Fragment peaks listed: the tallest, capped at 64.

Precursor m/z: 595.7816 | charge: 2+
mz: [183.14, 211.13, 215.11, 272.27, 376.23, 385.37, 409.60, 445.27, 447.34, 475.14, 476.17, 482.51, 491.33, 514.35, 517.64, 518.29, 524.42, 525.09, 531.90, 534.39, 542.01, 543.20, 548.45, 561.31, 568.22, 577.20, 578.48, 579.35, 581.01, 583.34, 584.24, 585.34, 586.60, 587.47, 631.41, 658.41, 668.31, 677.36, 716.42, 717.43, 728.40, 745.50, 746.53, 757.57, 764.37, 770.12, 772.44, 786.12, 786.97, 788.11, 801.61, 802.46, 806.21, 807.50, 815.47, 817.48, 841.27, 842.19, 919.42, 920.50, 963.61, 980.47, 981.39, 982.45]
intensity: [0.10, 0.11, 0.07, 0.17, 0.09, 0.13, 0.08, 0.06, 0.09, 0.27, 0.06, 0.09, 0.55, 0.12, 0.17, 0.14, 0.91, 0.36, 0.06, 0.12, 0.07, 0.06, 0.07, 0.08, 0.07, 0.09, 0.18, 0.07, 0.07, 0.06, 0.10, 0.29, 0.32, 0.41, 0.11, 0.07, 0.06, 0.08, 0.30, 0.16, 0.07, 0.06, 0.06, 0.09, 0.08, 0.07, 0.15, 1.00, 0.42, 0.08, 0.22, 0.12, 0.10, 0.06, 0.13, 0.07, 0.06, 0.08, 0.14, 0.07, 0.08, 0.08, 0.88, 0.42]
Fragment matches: 272.27 y2, 385.37 y3, 514.35 y4, 585.34 y5, 716.42 y6, 815.47 y7, 376.23 b3, 475.14 b4, 677.36 b6, 806.21 b7, 919.42 b8, 586.60 prec-18^2, 476.17 b4 M+1, 717.43 y6 M+1, 920.50 b8 M+1
Peptide: MDEVMAEIPR
Probability: 99%
Calculated mass: 1189.5471 Da; Precursor error: +1.3 ppm; Observed mass: 1189.549 Da; Residues whose order the peaks leave open: M1-E3, P9-R10

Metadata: Species in the dataset: Bathymodiolus thermophilus and Bathymodiolus azoricus. Enzymatic digestion was performed using trypsin. Low-resolution MS/MS; allow 0.5 m/z on fragment masses.